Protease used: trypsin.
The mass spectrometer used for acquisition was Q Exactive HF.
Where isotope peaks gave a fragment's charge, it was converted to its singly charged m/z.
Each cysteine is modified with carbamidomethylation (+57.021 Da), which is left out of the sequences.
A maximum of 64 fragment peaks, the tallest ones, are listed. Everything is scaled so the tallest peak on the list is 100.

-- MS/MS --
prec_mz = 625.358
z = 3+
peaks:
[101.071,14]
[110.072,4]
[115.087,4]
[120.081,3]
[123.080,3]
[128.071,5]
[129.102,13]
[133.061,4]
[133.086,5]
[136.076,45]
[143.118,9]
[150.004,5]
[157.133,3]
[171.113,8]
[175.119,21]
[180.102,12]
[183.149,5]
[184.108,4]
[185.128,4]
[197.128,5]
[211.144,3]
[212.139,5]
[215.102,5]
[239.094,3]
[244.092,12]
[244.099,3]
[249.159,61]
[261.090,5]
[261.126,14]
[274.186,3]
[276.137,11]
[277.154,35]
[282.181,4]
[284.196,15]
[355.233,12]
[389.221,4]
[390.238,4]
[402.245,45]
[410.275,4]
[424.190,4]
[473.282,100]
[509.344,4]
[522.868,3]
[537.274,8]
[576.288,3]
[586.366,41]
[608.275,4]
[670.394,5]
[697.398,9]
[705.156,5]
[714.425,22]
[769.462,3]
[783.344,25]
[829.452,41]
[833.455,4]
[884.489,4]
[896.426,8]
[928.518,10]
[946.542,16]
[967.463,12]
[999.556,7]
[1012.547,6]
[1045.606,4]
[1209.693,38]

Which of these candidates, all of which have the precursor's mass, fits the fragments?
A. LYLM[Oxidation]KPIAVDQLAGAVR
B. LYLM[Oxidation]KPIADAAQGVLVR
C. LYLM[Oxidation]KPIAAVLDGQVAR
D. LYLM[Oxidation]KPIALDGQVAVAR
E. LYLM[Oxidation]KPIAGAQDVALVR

Final answer: A, LYLM[Oxidation]KPIAVDQLAGAVR. The number of matched b and y ions is 15 for A, 9 for B, 9 for C, 8 for D and 9 for E.

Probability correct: 99%
Peak identities: 473.282: y5 | 249.159: a2 | 136.076: imm. Y | 402.245: y4 | 829.452: y8 | 586.366: y6 | 1209.693: y12 | 277.154: b2 | 714.425: y7 | 175.119: y1 | 946.542: b8 | 284.196: internal-IAV | 101.071: imm. Q | 261.126: internal-LM[Oxidation] | 244.092: internal-DQ | 276.137: internal-M[Oxidation]K | 928.518: y9 | 143.118: internal-AV-CO | 697.398: y7-NH3 | 171.113: internal-AV | 537.274: b4 | 999.556: y10 | 183.149: internal-PI-CO | 215.102: internal-VD | 185.128: internal-IA | 282.181: internal-PIA | 390.238: b3 | 410.275: internal-KPIA | 424.190: internal-YLM[Oxidation] | 389.221: internal-LM[Oxidation]K | 1045.606: b9 | 274.186: y2 | 157.133: internal-IA-CO | 211.144: internal-PI